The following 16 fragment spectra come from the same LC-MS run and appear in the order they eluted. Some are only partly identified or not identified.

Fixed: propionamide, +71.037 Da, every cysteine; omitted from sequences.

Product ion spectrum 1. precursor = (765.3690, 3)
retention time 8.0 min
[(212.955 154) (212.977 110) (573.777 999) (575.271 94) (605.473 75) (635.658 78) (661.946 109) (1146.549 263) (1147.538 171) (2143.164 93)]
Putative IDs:
#1 GGAGRGPGEDHRPEDRAFGAQR with an M+1 precursor | tentative
Peak identities: 1146.549: y10, 573.777: y10²⁺, 1147.538: b12

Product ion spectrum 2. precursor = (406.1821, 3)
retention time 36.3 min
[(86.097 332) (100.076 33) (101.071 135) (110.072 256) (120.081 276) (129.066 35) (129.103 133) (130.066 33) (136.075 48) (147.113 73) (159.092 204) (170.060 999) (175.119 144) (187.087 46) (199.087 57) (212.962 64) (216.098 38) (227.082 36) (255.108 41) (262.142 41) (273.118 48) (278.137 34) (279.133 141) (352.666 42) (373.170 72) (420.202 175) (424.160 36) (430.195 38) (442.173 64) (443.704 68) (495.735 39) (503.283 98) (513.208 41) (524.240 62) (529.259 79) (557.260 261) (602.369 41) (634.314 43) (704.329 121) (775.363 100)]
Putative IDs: none found

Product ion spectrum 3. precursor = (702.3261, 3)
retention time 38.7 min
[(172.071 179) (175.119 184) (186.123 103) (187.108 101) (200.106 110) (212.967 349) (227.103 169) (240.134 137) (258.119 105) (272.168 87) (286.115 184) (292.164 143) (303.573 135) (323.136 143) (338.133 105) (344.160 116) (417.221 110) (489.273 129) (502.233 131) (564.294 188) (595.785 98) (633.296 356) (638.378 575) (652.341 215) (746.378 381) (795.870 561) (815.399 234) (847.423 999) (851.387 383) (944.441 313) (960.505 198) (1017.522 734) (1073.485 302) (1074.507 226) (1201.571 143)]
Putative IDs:
#1 GNNVEPEYKEEYYNTVR with an M+1 precursor | firm
Calculated monoisotopic mass: 2102.9545 Da
From protein: Lipocalin/cytosolic fatty-acid binding domain-containing protein (A0A3Q1LGU7)
Residues the ladder does not order: G1-N2, V4-E5, P6-Y8, N14-V16
Peak identities: 175.119: y1, 489.273: y4, 652.341: y5, 815.399: y6, 944.441: y7, 1073.485: y8, 1201.571: y9, 795.870: y12²⁺, 172.071: b2, 286.115: b3, 851.387: y13-H2O²⁺, 258.119: a3

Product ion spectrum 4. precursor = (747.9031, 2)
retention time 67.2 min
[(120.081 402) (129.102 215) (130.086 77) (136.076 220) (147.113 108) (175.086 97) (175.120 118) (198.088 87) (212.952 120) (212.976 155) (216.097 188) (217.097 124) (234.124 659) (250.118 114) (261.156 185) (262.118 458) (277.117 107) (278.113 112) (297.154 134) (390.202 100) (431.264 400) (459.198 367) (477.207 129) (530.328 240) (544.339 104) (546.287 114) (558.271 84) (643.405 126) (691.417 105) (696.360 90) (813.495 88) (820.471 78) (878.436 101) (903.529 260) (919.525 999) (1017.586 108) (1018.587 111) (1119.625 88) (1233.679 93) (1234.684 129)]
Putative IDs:
#1 NFNTVP(+15.99)YIVGINK | fair
Peak identities: 147.113: y1, 261.156: y2, 431.264: y4, 530.328: y5, 643.405: y6, 919.525: y8, 1018.587: y9, 1119.625: y10, 1233.679: y11, 262.118: b2, 477.207: b4, 129.102: y1-H2O, 130.086: y1-NH3, 459.198: b4-H2O, 558.271: b5-H2O, 234.124: a2, 198.088: internal NT-H2O, 216.097: internal NT, 277.117: internal P(+15.99)Y, 390.202: internal P(+15.99)YI, 546.287: internal P(+15.99)YIVG, 120.081: F immonium, 136.076: Y immonium, 1234.684: y11 isotope

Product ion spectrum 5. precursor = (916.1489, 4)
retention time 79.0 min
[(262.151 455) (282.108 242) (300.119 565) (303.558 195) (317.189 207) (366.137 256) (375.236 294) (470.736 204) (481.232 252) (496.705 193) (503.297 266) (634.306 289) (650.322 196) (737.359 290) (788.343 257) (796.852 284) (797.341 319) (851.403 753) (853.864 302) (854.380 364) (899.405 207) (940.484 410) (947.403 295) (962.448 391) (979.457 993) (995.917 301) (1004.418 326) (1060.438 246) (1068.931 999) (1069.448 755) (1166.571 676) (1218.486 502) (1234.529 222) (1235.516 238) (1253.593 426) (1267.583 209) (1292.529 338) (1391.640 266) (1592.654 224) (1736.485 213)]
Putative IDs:
#1 GGYHYYHNLETQEGGWDEPSDFVQNSM(+15.99)QLSR with an M+1 precursor | good
Calculated monoisotopic mass: 3659.5648 Da
From protein: Ras GTPase-activating-like protein IQGAP1 (IQGAP1, A0A3Q1MIB0)
Residues the ladder does not order: G1-N8, L9-E10, T11-E13, W16-D17, P19-D21, F22-V23, S30-R31
Peak identities: 262.151: y2, 375.236: y3, 503.297: y4, 650.322: y5, 737.359: y6, 851.403: y7, 979.457: y8, 496.705: b8²⁺, 1234.529: b10, 1592.654: b13, 796.852: b13²⁺, 853.864: b15²⁺, 1004.418: b17²⁺, 1068.931: b18²⁺, 1218.486: b21²⁺, 962.448: y8-NH3, 481.232: y8-H2O²⁺, 788.343: b13-NH3²⁺, 995.917: b17-NH3²⁺, 1060.438: b18-NH3²⁺, 282.108: internal PSD-H2O, 300.119: internal PSD

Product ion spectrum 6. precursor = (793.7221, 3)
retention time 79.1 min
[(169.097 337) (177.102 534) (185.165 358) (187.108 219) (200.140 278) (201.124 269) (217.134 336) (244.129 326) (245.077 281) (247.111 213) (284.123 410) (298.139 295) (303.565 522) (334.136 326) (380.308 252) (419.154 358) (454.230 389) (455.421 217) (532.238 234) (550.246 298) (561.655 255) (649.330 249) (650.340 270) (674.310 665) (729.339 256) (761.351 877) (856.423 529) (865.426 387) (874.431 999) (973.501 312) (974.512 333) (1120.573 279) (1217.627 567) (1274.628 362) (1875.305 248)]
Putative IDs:
#1 VSEYGLPADATGPFVLSGYSGYK with an M+1 precursor | good
Calculated monoisotopic mass: 2377.1478 Da
From protein: WD repeat-containing protein 91 (WDR91, Q2HJE1)
Residues the ladder does not order: V1-S2, E3-L6, P7-T11, G18-Y19, S20-K23
Peak identities: 454.230: y4, 674.310: y6, 761.351: y7, 874.431: y8, 973.501: y9, 1120.573: y10, 1217.627: y11, 1274.628: y12, 865.426: y17²⁺, 187.108: b2, 649.330: b6, 856.423: y8-H2O, 169.097: b2-H2O, 298.139: b3-H2O, 201.124: internal LS, 284.123: internal PAD, 650.340: b6 isotope, 974.512: y9 isotope

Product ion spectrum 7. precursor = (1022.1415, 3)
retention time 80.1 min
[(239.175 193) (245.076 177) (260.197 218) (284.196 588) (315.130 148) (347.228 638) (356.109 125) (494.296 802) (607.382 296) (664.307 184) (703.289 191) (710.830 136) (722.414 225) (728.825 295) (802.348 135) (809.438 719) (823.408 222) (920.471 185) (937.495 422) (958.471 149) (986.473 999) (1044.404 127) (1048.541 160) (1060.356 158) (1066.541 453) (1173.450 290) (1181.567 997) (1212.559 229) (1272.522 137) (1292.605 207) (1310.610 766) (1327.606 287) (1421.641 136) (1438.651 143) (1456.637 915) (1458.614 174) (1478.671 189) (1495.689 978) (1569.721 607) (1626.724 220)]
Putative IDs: no peptide assigned

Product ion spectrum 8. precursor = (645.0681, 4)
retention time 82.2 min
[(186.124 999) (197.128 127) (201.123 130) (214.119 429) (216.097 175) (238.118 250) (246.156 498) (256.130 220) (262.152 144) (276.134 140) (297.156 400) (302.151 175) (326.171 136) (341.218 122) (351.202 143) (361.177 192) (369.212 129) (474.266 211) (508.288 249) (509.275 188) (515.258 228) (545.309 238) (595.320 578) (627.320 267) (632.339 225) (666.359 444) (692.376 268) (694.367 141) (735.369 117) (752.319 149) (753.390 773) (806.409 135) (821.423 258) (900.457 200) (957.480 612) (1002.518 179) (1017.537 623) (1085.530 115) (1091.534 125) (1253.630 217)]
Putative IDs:
#1 NVFTAVFQSQEAPAQGFSASFVSR with an M+2 precursor | tentative
#2 NVFTAVFQ(+0.98)SQEAPAQGFSASFVSR with an M+1 precursor | speculative
#3 NVFTAVFQSQ(+0.98)EAPAQGFSASFVSR with an M+1 precursor | speculative
Either deamidation, or the instrument picked a heavier isotope.
From protein: Cubilin (CUBN, F1MKV7)
Peak identities for the first candidate: 262.152: y2, 508.288: y4, 595.320: y5, 666.359: y6, 753.390: y7, 900.457: y8, 957.480: y9, 1085.530: y10, 1253.630: y12, 627.320: y12²⁺, 214.119: b2, 632.339: b6, 515.258: b5-H2O, 186.124: a2, 216.097: internal QS, 276.134: internal FQ, 297.156: internal PAQ

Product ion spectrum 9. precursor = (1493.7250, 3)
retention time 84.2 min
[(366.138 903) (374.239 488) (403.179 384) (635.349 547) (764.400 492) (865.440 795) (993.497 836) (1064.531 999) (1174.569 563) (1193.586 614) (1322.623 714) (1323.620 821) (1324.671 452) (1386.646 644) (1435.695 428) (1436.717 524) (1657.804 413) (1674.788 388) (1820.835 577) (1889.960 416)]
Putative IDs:
#1 FQGLQQQESKPDGLVADSSAELQSLEQQLEEAQTENFNIK with an M+2 precursor | fair
#2 FQGLQQQESKPDGLVADSSAELQ(+0.98)SLEQQLEEAQTENFNIK with an M+1 precursor | speculative
Either deamidation, or the instrument picked a heavier isotope.
Peak identities for the first candidate: 374.239: y3, 635.349: y5, 764.400: y6, 865.440: y7, 993.497: y8, 1064.531: y9, 1193.586: y10, 1322.623: y11, 1435.695: y12, 1820.835: y15, 1174.569: b10, 1386.646: b12, 1674.788: y14-NH3, 1323.620: y11 isotope

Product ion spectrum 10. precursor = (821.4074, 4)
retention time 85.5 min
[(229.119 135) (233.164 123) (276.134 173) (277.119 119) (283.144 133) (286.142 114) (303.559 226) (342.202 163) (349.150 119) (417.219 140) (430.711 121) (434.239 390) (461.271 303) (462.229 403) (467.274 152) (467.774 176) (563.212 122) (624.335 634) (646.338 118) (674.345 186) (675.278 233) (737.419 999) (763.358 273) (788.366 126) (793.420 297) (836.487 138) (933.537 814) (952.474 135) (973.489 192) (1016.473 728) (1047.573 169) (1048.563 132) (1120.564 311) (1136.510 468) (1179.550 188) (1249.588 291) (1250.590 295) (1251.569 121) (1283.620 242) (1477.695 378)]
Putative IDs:
#1 LDKENYPIFYLFQDGDFENPVLYSGAVK with an M+1 precursor | good
Calculated monoisotopic mass: 3280.5968 Da
From protein: Endoplasmic reticulum resident protein 29 (ERP29, P81623)
Residues the ladder does not order: L1-D2, K3-Y6, L11-E18, S24-K28
Peak identities: 461.271: y5, 624.335: y6, 737.419: y7, 836.487: y8, 933.537: y9, 467.274: y9²⁺, 1047.573: y10, 229.119: b2, 763.358: b6, 430.711: b7²⁺, 973.489: b8, 1120.564: b9, 1283.620: b10, 276.134: internal FQ, 277.119: internal FE, 467.774: y9²⁺ isotope

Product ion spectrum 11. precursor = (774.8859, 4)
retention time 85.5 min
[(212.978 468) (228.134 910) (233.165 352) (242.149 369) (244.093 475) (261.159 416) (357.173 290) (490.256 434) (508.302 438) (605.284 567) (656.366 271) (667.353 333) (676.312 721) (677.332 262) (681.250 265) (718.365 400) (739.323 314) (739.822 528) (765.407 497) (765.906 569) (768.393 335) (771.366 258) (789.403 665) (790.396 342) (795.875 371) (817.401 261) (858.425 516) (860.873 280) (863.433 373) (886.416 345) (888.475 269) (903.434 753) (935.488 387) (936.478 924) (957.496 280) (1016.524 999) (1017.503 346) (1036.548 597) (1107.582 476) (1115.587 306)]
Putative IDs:
#1 INEMAPHQPDSQEIFLQVLNLADDEVK with an M+3 precursor | good
Calculated monoisotopic mass: 3092.5125 Da
From protein: Solute carrier family 15 member 2 (SLC15A2, A0AAA9RUG7)
Residues the ladder does not order: I1-N2, M4-E13, F15-Q17, D24-K27
Peak identities: 490.256: y4, 605.284: y5, 676.312: y6, 789.403: y7, 903.434: y8, 1016.524: y9, 1115.587: y10, 228.134: b2, 357.173: b3, 739.323: b13²⁺, 795.875: b14²⁺, 886.416: y8-NH3, 860.873: b15-NH3²⁺, 739.822: b13²⁺ isotope

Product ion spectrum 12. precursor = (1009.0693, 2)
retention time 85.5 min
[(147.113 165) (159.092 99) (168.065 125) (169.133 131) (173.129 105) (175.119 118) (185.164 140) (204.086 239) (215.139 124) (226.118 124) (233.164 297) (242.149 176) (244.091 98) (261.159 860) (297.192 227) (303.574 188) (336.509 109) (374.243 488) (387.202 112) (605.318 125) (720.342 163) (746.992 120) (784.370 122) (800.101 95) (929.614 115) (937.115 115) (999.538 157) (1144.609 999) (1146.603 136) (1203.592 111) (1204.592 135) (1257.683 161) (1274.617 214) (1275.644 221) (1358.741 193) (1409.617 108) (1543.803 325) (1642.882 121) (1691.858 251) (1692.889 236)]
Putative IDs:
#1 FLLVGQTLPTLLDEDLTK with an M+1 precursor | firm
Calculated monoisotopic mass: 2015.1191 Da
From protein: Ubiquitin carboxyl-terminal hydrolase 24 (USP24, E1BND0)
Residues the ladder does not order: F1-L2, G5-Q6, P9-L12, E14-T17
Peak identities: 147.113: y1, 605.318: y5, 720.342: y6, 1144.609: y10, 1257.683: y11, 1358.741: y12, 1543.803: y14, 1642.882: y15, 261.159: b2, 374.243: b3, 233.164: a2, 215.139: internal TL

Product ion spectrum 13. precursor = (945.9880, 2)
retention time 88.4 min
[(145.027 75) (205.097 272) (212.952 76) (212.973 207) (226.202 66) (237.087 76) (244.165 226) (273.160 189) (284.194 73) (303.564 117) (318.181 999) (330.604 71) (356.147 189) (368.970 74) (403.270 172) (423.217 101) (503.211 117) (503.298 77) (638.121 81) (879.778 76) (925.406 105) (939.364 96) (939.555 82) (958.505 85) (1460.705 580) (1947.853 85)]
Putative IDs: unknown

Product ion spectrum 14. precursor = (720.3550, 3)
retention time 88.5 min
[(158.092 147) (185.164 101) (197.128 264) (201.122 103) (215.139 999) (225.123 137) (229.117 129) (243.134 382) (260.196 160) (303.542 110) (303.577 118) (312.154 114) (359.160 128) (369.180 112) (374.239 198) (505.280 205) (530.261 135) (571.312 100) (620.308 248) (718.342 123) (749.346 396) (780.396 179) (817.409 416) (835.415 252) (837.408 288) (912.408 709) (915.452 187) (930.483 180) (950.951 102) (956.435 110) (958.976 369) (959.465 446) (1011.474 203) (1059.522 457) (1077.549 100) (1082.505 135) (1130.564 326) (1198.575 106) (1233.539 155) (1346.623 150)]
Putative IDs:
#1 ELSGVDLVIEAVYEDMNLK with a sodium ion in place of a proton (+21.982 Da) (unlocalised) | good
From protein: Peroxisomal bifunctional enzyme (EHHADH, A0AAA9SND8)
Peak identities: 260.196: y2, 374.239: y3, 505.280: y4, 620.308: y5, 749.346: y6, 912.408: y7, 1011.474: y8, 1082.505: y9, 1233.539: y10, 1346.623: y11, 837.408: y14²⁺, 915.452: y16²⁺, 958.976: y17²⁺, 243.134: b2, 1077.549: b10, 225.123: b2-H2O, 312.154: b3-H2O, 369.180: b4-H2O, 1059.522: b10-H2O, 1130.564: b11-H2O, 215.139: a2, 201.122: internal LS, 229.117: internal DL

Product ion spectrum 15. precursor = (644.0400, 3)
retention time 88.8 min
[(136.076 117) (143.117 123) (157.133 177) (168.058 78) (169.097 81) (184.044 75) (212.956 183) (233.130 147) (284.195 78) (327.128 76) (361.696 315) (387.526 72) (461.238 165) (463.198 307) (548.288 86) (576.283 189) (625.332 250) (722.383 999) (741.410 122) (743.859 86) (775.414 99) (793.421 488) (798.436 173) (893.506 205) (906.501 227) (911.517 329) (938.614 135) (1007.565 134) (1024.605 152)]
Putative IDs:
#1 IGLNETLLGIIAPFW(+31.99)LK | speculative
Peak identities: 625.332: y4, 722.383: y5, 361.696: y5²⁺, 793.421: y6, 906.501: y7, 284.195: b3, 741.410: b7, 911.517: b9, 1024.605: b10, 461.238: y3-NH3, 893.506: b9-H2O, 1007.565: b10-NH3, 143.117: a2, 169.097: internal AP, 463.198: internal PFW(+31.99), 576.283: internal PFW(+31.99)L

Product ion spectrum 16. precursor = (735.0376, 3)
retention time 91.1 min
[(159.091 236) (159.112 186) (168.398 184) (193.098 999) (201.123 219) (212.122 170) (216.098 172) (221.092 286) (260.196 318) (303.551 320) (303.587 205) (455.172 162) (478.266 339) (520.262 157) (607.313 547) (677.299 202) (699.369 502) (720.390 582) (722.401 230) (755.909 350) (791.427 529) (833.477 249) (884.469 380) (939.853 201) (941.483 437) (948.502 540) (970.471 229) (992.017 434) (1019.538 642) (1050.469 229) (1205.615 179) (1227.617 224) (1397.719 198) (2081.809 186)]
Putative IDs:
#1 GYTNWAIGLSVADLIESMLK with a sodium ion in place of a proton (+21.982 Da); the site is not settled | good
Peak identities: 260.196: y2, 478.266: y4, 607.313: y5, 720.390: y6, 833.477: y7, 970.471: y8, 1227.617: y11, 1397.719: y13, 699.369: y13²⁺, 755.909: y14²⁺, 791.427: y15²⁺, 884.469: y16²⁺, 941.483: y17²⁺, 992.017: y18²⁺, 221.092: b2, 193.098: a2, 201.123: internal LS, 216.098: internal TN, 159.091: W immonium

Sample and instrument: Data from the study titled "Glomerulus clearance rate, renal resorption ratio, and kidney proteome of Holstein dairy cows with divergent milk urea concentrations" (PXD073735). This one is from Bos taurus. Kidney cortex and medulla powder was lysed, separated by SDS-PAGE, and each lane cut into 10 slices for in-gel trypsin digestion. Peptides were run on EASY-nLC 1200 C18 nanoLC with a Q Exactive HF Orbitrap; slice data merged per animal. Sample conditions: strain: German Holstein; material: kidney cortex and medulla; medium: total mixed ration, 15% crude protein. The peptides result from digestion with trypsin. The spectra were recorded on Q Exactive HF.